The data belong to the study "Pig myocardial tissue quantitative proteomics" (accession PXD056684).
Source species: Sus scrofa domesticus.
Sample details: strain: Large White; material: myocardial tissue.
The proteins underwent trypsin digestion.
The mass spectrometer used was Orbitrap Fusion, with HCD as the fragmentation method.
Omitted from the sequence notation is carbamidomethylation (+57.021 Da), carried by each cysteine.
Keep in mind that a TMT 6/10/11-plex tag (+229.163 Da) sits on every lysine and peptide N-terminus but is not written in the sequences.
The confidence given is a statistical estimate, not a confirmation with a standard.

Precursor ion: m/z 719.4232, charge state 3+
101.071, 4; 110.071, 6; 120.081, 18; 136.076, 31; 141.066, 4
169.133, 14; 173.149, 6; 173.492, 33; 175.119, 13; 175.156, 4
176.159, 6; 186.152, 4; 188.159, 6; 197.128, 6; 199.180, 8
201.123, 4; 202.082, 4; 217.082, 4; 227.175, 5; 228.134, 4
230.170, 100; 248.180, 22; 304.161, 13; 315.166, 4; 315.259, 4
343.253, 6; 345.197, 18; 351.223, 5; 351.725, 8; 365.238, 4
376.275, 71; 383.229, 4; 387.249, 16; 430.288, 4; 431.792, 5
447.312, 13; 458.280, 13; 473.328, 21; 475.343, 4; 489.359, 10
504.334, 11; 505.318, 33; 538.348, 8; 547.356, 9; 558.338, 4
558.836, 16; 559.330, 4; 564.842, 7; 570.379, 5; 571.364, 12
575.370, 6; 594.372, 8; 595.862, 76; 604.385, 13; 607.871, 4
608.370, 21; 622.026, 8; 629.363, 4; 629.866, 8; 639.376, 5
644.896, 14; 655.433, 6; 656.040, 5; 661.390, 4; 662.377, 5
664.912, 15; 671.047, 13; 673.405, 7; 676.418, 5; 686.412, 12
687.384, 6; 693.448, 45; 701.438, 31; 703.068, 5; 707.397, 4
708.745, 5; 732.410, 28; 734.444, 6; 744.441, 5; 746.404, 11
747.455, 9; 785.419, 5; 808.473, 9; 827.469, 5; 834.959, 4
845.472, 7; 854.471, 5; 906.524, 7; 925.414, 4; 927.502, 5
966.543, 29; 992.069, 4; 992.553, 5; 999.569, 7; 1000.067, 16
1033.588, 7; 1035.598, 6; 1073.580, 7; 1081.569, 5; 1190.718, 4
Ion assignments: 120.08 Imm-F; 230.17 whole tag; 345.20 b1; 376.28 y1; 430.29 a2; 458.28 b2; 489.36 y2; 538.35 b5^2+; 571.36 b3; 595.86 b6^2+; 639.38 b7^2+; 676.42 y4-NH3; 693.45 y4; 732.41 b9^2+; 808.47 y5; 966.54 y7; 1081.57 y8; 1190.72 b6
Interpretation: DLLFKDSADGFLK (prob. 99%)
PTMs: only the fixed ones
Matched intensity: 39%
Protein match: Serotransferrin (TF, Q29443)
Organism: Bos taurus